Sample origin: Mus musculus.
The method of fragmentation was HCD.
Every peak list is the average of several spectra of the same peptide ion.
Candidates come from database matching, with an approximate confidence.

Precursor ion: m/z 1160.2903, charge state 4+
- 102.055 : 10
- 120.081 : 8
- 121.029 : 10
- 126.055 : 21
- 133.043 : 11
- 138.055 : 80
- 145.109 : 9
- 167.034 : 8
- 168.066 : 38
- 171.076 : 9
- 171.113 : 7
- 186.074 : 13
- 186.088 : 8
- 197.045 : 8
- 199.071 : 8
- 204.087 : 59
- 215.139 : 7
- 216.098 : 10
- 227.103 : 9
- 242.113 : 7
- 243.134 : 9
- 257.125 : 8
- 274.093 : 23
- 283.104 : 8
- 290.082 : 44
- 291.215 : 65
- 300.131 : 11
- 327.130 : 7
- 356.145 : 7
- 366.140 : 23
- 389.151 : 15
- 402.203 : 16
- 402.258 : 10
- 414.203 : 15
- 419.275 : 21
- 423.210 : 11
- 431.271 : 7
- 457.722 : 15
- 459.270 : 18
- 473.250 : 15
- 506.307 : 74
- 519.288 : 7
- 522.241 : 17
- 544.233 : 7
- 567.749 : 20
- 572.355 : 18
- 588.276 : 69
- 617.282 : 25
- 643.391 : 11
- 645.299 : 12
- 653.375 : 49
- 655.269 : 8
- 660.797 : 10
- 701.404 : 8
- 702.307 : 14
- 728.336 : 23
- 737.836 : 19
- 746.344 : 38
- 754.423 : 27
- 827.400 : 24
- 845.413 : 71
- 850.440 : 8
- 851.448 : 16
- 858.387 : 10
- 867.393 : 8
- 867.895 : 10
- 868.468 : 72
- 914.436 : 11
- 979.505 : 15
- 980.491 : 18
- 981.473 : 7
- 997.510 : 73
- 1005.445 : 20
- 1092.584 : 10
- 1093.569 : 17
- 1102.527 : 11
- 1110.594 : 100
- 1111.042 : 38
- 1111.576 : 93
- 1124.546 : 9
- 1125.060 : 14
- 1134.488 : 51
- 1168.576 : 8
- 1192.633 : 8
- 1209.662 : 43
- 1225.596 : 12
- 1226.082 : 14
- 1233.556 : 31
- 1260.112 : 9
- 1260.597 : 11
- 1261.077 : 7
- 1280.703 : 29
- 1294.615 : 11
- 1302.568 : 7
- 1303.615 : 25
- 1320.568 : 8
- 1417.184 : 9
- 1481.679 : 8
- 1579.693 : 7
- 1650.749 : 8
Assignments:
y1 +K(+144.10): 291.22
y2 +Q: 419.28
y3 +S: 506.31
y4 +F: 653.38
y5 +T: 754.42
y6 +N: 868.47
y7 +E: 997.51
y8 +L: 1110.59
y9 +V: 1209.66
y10 +A: 1280.70
b4: 473.25
b5 +D: 588.28
b6 +G: 645.30
b7 +T: 746.34
b8 +V: 845.41
b9 +C(+57.02): 1005.45
b10 +E: 1134.49
b11 +V: 1233.56
b16: 1650.75
b21(2+): 1124.55
b23(2+) +SD: 1225.60
y7-H2O: 979.51
y7-NH3: 980.49
y8-H2O: 1092.58
y8-NH3: 1093.57
y9-NH3: 1192.63
b7-H2O: 728.34
b8-H2O: 827.40
b12-H2O: 1302.57
b24-NH3(2+): 1260.60
b25-H3PO4(2+): 1303.62
int AV: 171.11
int GQ: 186.09
int TL: 215.14
int NT: 216.10
int PE: 227.10
int LE: 243.13
int GQA: 257.13
int C(+57.02)E: 290.08
int NGQ: 300.13
int PEE: 356.15
int VC(+57.02)E: 389.15
int PEENGQ: 655.27
imm E: 102.06
imm F: 120.08
imm C(cam): 133.04
whole tag: 145.11
b21(2+) 13C: 1125.06
b23(2+) 13C: 1226.08
b24-NH3(2+) 13C: 1261.08
Interpretation: (+144.10)-AGEADGTVC(+57.02)EVSTAGTTLLNRSDSS(+79.97)PEENGQAVLENTFSQK(+144.10)
Confidence in the match: 55%
Other contenders: (+144.10)-AGEADGTVC(+57.02)EVSTAGTTLLNRSDS(+79.97)SPEENGQAVLENTFSQK(+144.10) 20%; (+144.10)-AGEADGTVC(+57.02)EVSTAGTTLLNRS(+79.97)DSSPEENGQAVLENTFSQK(+144.10) 15%